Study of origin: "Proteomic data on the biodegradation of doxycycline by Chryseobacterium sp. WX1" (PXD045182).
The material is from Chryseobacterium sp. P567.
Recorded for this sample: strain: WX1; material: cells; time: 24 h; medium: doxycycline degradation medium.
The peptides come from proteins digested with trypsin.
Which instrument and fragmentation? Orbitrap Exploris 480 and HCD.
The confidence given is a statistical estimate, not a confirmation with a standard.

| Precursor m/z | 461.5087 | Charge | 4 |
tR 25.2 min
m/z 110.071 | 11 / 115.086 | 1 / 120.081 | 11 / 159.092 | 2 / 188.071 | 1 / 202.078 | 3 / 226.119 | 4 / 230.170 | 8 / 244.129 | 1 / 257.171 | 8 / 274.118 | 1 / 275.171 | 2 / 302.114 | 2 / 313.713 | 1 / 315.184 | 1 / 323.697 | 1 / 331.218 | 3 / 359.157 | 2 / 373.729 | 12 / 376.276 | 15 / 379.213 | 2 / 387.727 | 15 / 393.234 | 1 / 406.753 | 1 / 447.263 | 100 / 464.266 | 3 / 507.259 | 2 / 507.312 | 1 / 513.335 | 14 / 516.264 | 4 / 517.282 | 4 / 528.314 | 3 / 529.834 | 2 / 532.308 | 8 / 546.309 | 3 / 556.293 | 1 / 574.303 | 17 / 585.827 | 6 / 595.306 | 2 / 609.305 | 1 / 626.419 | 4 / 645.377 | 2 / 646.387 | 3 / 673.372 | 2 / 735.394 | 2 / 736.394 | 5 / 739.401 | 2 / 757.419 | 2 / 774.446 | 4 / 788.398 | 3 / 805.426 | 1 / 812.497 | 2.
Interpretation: TEGGVDK[TMT6plex]DWLHK[TMT6plex]
Estimated probability: 0.75
Other candidates: anything else - 0.25
Identified fragments:
m/z 110.071: imm H
m/z 159.092: imm W
m/z 230.170: whole tag
m/z 257.171: y2(2+)
m/z 313.713: y3(2+)
m/z 376.276: y1
m/z 406.753: y4(2+)
m/z 464.266: y5(2+)
m/z 507.259: b8-18(2+)
m/z 513.335: y2
m/z 516.264: b8(2+)
m/z 609.305: b9(2+)
m/z 626.419: y3
m/z 812.497: y4